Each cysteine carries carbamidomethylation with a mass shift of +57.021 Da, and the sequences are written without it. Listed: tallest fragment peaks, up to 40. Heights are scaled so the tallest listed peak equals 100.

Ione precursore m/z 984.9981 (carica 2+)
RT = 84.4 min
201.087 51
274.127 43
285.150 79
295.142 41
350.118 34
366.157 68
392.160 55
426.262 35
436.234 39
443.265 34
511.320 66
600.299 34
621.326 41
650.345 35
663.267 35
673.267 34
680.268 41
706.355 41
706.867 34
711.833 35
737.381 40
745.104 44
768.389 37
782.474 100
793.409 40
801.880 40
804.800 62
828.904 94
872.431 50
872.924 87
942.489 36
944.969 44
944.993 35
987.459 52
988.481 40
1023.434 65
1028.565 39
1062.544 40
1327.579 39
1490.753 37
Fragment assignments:
511.320 → b(5)
782.474 → b(8)
1490.753 → b(15)
Likeliest peptide: NVALITGITGQDGSYLAEF (0.50) / another sequence or form (0.50)

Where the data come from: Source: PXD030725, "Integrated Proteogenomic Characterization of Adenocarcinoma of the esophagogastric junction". Species: Homo sapiens. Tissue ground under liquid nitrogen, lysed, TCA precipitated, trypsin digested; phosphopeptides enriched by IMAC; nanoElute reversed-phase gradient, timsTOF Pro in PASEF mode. The digesting enzyme was trypsin.